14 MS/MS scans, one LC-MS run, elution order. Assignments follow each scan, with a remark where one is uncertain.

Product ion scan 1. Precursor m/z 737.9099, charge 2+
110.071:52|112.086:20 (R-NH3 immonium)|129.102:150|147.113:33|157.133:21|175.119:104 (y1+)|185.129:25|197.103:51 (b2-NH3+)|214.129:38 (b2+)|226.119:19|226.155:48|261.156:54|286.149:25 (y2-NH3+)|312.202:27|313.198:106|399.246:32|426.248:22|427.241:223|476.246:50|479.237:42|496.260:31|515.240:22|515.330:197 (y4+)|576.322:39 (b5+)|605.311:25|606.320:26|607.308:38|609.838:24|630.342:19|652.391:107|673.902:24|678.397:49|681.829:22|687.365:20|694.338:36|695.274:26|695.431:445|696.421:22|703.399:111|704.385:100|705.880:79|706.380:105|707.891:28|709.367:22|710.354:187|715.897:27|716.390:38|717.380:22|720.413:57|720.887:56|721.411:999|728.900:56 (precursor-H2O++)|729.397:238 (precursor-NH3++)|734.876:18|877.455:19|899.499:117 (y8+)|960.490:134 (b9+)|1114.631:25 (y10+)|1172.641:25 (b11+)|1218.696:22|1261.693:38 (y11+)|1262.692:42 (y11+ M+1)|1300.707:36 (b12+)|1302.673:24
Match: GRFSKPTADLVQR
Estimated confidence: 99%
Error: +0.0 ppm
Protein's organism: Akkermansia muciniphila
Precursor neutral mass: 1473.805 Da

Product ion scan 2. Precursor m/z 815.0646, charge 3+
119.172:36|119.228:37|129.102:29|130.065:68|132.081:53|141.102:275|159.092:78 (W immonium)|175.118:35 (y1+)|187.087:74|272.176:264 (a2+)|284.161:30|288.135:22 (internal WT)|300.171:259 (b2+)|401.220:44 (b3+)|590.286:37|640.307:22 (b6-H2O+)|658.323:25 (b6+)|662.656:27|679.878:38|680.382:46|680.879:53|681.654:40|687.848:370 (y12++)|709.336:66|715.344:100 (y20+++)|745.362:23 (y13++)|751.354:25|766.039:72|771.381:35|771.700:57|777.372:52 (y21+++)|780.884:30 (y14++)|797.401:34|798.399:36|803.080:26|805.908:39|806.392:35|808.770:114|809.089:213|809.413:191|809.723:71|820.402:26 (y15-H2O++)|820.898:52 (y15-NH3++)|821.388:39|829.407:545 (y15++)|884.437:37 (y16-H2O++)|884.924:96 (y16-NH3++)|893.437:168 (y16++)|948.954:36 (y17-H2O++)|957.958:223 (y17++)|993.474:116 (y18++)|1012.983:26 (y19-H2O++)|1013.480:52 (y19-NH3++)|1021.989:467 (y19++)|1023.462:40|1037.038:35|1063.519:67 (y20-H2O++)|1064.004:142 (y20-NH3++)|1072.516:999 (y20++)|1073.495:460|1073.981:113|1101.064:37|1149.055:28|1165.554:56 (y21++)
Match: LWTGAEQPADHLRYGQGHGHGR
Estimated confidence: 99%
Error: +1.2 ppm
Protein's organism: Akkermansia muciniphila
Precursor neutral mass: 2442.172 Da

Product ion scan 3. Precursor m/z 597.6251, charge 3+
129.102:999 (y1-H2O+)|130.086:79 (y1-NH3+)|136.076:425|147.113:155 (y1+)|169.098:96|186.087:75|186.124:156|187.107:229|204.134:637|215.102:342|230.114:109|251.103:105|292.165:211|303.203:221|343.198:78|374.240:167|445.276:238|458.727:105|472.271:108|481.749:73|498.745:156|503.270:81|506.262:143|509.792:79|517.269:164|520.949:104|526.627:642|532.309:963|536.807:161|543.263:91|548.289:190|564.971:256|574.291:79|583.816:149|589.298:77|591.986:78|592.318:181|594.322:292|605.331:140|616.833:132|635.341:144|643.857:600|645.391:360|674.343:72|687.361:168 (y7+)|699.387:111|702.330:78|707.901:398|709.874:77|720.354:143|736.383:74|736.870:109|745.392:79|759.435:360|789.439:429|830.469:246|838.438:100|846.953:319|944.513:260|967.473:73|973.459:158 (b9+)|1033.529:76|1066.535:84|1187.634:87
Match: IADDRSVTDMPVSGEAK
Estimated confidence: 60%
Runners-up: none of these (prob. 40%)
Precursor neutral mass: 1789.853 Da
Probably co-isolated: VDYKVDKNANISAAVGK/3 at m/z 597.99, with y2+ 204.13, b2+ 215.10, y3+ 303.20, y4+ 374.24, y5+ 445.28, b4+ 506.26, y6+ 532.31, b5+ 605.33, y7+ 645.39, b6+ 720.35, y8+ 759.44, y9+ 830.47, y10+ 944.51, b9+ 1033.53, y12+ 1187.63

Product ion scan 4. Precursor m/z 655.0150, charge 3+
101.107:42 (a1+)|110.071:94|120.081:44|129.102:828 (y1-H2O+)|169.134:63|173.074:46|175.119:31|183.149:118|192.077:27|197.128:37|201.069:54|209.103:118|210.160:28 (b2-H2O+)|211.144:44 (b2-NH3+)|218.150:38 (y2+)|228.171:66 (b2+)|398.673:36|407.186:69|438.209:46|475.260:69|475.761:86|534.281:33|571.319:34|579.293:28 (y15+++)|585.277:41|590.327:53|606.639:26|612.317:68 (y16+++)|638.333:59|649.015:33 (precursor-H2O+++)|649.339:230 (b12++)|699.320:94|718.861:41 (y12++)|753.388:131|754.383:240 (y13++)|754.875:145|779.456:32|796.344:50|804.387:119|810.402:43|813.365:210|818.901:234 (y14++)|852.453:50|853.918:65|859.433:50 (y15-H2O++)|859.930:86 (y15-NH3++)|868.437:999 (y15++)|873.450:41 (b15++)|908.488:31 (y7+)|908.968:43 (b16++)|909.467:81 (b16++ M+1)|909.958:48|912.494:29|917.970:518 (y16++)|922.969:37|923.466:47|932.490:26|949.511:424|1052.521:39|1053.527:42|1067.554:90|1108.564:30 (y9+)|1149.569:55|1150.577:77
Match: KVVEAGRDAEELYREAK
Estimated confidence: 99%
Error: +3.1 ppm
Protein's organism: Akkermansia muciniphila
Precursor neutral mass: 1962.023 Da
Probably co-isolated: AHGATFNNPCPVYDAKTR/3 at m/z 654.65, with y1+ 175.12, b2+ 209.10, b5+ 438.21, b6+ 585.28, y5+ 590.33, b7+ 699.32, y6+ 753.39, b8+ 813.37, y8+ 949.51, y9+ 1052.52, y10+ 1149.57

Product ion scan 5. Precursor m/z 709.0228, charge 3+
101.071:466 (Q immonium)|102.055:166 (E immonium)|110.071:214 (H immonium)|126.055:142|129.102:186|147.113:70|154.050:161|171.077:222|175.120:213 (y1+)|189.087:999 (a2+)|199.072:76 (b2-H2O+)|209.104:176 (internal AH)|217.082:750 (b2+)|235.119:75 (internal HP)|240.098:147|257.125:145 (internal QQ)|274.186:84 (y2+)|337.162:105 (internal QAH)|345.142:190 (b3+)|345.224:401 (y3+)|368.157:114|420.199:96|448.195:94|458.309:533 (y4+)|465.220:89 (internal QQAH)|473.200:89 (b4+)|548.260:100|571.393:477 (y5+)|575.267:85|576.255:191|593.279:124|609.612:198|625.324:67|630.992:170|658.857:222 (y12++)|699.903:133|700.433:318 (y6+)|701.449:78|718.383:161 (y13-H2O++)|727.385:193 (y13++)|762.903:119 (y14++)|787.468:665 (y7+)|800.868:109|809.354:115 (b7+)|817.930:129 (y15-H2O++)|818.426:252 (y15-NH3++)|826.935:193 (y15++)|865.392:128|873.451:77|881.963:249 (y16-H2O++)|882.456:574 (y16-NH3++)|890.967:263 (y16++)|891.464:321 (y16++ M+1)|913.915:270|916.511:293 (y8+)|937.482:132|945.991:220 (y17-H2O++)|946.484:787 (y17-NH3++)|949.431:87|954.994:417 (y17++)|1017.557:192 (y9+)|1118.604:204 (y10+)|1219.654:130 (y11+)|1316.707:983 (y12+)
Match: SEQQQAHPTTTESELIAVR
Estimated confidence: 99%
Error: +0.9 ppm
Protein's organism: Akkermansia muciniphila
Precursor neutral mass: 2124.047 Da

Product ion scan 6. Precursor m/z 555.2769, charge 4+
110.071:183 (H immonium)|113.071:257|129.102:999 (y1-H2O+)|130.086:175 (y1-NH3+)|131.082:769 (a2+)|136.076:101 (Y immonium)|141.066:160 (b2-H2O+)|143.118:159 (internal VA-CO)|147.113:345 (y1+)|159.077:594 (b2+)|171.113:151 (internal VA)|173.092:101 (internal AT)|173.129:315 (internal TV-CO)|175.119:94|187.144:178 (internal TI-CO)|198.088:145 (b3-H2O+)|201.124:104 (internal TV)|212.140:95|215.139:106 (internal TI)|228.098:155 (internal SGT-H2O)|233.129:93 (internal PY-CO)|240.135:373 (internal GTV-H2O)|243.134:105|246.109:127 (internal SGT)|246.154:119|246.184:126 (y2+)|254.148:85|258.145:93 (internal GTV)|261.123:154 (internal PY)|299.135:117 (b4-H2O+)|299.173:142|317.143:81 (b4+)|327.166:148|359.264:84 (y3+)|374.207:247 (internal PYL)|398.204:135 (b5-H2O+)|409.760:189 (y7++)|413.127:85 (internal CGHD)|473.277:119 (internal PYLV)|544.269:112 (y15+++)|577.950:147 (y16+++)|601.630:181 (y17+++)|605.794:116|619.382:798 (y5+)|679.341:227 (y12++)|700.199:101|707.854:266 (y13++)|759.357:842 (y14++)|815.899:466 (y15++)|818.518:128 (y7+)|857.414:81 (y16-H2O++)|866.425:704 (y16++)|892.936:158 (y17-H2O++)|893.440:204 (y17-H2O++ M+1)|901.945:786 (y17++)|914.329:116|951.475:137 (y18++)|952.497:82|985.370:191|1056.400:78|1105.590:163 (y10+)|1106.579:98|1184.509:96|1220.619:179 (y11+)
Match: ASGTVATICGHDGDDAKPYLVK
Estimated confidence: 99%
Error: +2.2 ppm
Protein's organism: Akkermansia muciniphila
Precursor neutral mass: 2217.078 Da

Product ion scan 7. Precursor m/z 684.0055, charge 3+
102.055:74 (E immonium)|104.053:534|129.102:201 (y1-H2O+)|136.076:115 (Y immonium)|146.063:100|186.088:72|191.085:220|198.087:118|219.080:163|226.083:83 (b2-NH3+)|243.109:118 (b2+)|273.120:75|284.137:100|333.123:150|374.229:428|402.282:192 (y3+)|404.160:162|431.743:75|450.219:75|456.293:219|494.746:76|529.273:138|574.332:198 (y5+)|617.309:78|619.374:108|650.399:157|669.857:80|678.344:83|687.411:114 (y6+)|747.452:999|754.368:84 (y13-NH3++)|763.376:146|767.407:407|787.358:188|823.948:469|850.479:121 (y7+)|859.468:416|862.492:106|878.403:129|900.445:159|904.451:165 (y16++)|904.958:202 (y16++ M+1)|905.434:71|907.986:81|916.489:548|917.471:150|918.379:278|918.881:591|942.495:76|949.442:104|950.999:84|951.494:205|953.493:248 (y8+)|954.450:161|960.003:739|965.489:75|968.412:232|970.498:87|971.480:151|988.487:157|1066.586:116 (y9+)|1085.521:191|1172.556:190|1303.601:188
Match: QNPSVQNSEICYLGDVRK
Estimated confidence: 90%
Error: -0.1 ppm
Protein's organism: Akkermansia muciniphila
Precursor neutral mass: 2048.995 Da
Probably co-isolated: MSNALGRLSEEDPTFRVK/3 at m/z 684.02, with b2+ 219.08, b3+ 333.12, b4+ 404.16, y5+ 650.40, y6+ 747.45, b12+ 1303.60

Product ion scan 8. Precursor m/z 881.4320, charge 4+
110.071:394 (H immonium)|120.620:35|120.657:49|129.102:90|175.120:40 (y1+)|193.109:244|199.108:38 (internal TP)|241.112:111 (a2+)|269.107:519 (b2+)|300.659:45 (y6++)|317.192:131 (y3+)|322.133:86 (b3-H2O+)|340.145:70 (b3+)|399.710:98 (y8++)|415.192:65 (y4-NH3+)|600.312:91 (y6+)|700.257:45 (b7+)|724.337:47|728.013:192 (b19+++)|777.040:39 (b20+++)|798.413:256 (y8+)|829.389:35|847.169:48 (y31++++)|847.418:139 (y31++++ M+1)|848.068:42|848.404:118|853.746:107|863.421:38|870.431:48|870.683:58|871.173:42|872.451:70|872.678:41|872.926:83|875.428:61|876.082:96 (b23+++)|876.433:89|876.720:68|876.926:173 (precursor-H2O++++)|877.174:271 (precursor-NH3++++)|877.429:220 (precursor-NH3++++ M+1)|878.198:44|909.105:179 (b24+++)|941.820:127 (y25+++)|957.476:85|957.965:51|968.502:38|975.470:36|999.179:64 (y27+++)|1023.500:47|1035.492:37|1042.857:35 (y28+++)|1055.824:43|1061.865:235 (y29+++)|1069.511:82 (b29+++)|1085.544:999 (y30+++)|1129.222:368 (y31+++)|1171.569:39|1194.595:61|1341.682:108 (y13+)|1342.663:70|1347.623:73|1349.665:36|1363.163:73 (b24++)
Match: HMAGMGDKVTVWNRTPREDFPEAVPTPADAAR
Estimated confidence: 90%
Error: +1.6 ppm
Protein's organism: Akkermansia muciniphila
Precursor neutral mass: 3521.699 Da

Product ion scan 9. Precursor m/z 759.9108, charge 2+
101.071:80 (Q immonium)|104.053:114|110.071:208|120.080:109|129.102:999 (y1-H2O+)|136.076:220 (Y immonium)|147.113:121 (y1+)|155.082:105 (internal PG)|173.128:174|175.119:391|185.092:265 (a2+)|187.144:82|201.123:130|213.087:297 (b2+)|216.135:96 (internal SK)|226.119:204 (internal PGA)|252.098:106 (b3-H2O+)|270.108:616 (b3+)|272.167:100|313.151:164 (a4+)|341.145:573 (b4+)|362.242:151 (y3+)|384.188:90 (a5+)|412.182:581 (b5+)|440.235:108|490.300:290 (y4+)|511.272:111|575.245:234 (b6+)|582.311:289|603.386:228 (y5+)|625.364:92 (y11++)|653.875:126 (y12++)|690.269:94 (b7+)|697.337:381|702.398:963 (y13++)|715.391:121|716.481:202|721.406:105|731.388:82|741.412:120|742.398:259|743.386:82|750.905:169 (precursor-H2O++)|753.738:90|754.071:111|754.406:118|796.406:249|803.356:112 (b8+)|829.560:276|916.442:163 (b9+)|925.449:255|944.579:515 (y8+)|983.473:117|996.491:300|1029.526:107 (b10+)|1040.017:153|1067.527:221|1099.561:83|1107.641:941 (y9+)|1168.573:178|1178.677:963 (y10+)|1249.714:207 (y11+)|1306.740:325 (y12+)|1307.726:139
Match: DPGAAYDLLIQSKK
Estimated confidence: 99%
Error: -1.3 ppm
Protein's organism: Akkermansia muciniphila
Precursor neutral mass: 1517.807 Da

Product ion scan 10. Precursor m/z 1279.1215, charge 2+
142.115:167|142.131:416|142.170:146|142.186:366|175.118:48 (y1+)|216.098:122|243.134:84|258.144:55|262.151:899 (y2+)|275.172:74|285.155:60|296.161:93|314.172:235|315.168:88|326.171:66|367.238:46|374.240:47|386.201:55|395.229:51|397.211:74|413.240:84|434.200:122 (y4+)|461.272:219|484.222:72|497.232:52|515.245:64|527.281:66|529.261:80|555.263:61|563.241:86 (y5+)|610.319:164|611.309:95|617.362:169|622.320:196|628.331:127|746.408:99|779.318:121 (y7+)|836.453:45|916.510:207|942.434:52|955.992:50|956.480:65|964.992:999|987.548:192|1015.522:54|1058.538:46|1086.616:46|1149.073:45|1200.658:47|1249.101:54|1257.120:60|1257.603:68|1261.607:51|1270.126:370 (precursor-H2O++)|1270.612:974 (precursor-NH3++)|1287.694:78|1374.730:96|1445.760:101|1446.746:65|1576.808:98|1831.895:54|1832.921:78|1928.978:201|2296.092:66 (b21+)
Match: RLVHNALQSMEGIVTESEEGDSR
Estimated confidence: 60%
Runners-up: none of these (prob. 40%)
Precursor neutral mass: 2556.228 Da
Probably co-isolated: EIAVNTPPSAMASSNVAGLEGVSVQK/2 at m/z 1278.66, with b2+ 243.13, y2+ 275.17, b3+ 314.17, y3+ 374.24, b4+ 413.24, y4+ 461.27, b5+ 527.28, y6+ 617.36, b6+ 628.33, y7+ 746.41, y9+ 916.51, y10+ 987.55, y11+ 1086.62, y12+ 1200.66, y13+ 1287.69, y14+ 1374.73, y15+ 1445.76, y16+ 1576.81, y20+ 1928.98

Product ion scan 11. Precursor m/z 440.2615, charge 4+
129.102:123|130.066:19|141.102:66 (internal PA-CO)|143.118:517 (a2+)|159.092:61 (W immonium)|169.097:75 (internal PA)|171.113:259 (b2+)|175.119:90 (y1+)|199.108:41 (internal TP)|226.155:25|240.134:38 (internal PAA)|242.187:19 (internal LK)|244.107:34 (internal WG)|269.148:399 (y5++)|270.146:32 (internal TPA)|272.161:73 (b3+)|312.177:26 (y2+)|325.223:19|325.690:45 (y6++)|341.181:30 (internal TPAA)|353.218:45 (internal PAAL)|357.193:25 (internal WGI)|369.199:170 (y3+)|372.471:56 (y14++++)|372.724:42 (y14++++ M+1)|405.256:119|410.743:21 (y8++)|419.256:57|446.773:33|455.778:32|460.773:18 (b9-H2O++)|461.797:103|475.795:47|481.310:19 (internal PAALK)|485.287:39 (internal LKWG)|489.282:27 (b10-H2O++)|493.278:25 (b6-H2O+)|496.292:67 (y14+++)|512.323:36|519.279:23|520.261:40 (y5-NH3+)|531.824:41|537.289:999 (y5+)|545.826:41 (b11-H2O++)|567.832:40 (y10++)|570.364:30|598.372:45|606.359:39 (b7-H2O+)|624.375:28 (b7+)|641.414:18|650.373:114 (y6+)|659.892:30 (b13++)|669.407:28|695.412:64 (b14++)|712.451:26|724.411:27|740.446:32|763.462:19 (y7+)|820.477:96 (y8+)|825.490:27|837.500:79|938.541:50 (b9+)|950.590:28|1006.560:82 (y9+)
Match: GLTPAALKWGILPAGHR
Estimated confidence: 99%
Error: +3.9 ppm
Protein's organism: Akkermansia muciniphila
Precursor neutral mass: 1757.017 Da

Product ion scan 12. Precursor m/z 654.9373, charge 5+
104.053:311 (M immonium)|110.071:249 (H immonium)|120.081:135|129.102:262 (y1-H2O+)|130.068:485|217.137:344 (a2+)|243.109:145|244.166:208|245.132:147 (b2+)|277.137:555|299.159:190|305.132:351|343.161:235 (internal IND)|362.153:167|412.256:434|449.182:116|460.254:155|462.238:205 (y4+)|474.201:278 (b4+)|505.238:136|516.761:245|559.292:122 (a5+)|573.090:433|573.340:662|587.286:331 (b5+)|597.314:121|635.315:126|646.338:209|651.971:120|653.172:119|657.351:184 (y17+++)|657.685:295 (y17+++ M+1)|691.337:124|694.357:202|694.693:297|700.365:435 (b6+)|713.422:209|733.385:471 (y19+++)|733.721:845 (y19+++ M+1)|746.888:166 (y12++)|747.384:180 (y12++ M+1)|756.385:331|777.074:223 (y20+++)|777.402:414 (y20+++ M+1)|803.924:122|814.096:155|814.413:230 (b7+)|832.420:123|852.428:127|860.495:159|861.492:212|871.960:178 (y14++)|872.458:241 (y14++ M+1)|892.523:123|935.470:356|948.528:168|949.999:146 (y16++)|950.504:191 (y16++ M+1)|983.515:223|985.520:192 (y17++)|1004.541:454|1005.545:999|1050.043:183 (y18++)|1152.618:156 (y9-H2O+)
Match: MINDLINQMVEAGVHLGHQTRKWHPSMK
Estimated confidence: 90%
Error: +3.9 ppm
Protein's organism: Akkermansia muciniphila
Precursor neutral mass: 3269.650 Da

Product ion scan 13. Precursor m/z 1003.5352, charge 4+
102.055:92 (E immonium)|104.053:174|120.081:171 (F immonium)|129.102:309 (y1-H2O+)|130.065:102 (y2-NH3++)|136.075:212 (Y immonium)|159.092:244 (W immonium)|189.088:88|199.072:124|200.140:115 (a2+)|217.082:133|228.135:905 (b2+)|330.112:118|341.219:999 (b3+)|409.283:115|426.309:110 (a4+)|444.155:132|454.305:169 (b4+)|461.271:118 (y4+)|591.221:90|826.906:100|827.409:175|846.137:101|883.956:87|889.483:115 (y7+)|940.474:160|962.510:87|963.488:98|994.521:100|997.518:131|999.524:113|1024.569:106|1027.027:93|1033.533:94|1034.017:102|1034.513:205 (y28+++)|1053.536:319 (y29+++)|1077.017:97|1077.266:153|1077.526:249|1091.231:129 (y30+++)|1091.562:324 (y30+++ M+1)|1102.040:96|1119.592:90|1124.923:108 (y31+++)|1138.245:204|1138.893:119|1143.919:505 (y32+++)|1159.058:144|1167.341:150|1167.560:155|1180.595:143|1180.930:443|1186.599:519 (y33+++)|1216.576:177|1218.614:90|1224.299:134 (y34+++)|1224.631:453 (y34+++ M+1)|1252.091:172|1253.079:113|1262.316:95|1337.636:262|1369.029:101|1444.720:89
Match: LNLIQGTLGTLAGFPTRVAGEKLGNGNYHEWIEGKEK
Estimated confidence: 90%
Error: +2.6 ppm
Protein's organism: Akkermansia muciniphila
Precursor neutral mass: 4010.112 Da

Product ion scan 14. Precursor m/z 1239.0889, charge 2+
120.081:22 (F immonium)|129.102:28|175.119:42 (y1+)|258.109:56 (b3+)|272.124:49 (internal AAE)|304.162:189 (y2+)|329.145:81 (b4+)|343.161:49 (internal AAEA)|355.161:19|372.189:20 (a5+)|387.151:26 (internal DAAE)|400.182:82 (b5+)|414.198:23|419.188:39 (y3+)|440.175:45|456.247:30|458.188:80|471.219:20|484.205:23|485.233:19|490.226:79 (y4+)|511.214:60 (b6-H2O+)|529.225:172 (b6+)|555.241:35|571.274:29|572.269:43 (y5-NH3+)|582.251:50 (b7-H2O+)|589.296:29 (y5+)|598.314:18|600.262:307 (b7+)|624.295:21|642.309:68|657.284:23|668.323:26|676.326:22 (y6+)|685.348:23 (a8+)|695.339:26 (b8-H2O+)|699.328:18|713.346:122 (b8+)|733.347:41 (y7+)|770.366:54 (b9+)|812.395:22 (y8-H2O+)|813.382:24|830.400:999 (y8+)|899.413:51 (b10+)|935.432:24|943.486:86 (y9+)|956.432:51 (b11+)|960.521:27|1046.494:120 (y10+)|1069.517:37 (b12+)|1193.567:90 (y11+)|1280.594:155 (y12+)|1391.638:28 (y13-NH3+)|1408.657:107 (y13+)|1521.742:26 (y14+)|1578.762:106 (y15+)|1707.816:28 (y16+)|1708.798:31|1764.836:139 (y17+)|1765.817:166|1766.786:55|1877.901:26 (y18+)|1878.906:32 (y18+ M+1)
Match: AADAAEAIGEGLQSFCIPGSVADER
Estimated confidence: 99%
Error: +3.7 ppm
Protein's organism: Akkermansia muciniphila
Precursor neutral mass: 2476.163 Da

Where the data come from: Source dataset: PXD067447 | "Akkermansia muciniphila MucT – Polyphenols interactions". The sample analysed here came from Akkermansia muciniphila ATCC BAA-835. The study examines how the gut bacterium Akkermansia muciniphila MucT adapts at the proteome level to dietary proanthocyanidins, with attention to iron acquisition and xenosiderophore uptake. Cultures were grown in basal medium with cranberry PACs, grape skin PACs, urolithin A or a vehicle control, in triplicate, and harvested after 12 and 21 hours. The sample: strain: MucT (ATCC BAA-835); material: cells; medium: basal medium; treatment: vehicle control; time: 21 h. Proteolysis: trypsin. Note that the data were acquired on Orbitrap Exploris 480 with HCD fragmentation.